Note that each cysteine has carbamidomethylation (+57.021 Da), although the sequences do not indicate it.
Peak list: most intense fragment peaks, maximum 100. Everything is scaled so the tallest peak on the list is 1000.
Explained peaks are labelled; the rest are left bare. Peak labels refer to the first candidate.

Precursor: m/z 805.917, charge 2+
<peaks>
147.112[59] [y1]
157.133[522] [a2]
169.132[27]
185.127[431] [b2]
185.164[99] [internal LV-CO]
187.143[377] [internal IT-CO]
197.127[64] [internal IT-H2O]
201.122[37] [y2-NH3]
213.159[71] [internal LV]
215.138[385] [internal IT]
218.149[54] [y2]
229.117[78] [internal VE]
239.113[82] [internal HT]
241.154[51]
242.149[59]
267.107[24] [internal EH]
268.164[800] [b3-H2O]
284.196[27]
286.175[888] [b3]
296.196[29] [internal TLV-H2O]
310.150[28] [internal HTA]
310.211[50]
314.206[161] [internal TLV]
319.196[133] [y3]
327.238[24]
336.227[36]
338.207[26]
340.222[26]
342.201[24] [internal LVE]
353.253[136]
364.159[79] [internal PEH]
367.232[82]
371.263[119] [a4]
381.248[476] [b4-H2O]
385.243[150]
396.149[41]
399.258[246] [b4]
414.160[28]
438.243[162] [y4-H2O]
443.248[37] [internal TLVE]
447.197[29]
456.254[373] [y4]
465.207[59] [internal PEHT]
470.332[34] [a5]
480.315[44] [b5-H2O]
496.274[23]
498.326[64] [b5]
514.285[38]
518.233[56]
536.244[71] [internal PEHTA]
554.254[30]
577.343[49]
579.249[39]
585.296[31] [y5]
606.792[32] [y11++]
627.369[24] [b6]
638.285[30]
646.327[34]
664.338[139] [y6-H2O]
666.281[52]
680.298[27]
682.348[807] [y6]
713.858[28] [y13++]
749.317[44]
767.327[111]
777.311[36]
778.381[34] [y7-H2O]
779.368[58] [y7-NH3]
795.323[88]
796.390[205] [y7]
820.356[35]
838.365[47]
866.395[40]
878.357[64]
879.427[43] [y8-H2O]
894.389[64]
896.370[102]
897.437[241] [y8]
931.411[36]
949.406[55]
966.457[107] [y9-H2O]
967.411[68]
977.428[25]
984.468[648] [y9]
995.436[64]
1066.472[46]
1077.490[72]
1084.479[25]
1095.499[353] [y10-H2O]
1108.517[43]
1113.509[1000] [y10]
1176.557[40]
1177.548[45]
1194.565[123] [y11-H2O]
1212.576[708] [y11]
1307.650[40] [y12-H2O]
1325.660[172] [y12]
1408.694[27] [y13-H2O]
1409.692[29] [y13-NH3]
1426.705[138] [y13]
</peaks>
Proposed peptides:
  AITLVESTNPEHTAK (very high)
Modified residues: none | Chemical formula: C69H115N19O25 | Calculated mass: 1609.8312 Da | Matched intensity: 83% | Cleavages seen: 13 of 14 | Species: Flavobacterium johnsoniae | Residues whose order the peaks leave open: A1-I2

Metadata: Sample organism: Flavobacterium johnsoniae UW101. Enzyme used for proteolysis: trypsin. These spectra were measured on Orbitrap Fusion Lumos.